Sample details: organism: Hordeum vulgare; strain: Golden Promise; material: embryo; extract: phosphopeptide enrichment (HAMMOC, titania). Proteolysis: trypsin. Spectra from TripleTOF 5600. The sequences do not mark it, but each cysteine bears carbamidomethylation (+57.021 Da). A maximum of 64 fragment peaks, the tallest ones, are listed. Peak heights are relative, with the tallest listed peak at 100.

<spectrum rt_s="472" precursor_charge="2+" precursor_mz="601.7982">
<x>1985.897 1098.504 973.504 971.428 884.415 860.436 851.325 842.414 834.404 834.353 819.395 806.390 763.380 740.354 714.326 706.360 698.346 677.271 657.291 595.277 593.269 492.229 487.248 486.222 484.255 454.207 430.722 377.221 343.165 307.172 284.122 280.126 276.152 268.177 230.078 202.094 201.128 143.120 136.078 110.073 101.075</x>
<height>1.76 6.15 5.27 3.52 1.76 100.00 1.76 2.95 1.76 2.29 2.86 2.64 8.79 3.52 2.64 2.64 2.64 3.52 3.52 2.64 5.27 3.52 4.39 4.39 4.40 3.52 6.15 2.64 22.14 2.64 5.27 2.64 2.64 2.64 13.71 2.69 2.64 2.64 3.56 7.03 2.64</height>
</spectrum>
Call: NDLPGLTDTEK
Chance of being right: 99%
Lower-ranked matches: none
Error: -0.7 ppm; Matched intensity: 64%; Bonds covered: 7 of 10; Residues whose order the peaks leave open: N1-D2, D8-T9, E10-K11
Matched peaks: 230.078 = b2, 276.152 = y2, 343.165 = b3, 430.722 = y8²⁺, 492.229 = y4, 593.269 = y5, 706.360 = y6, 763.380 = y7, 842.414 = y8-H2O, 860.436 = y8, 973.504 = y9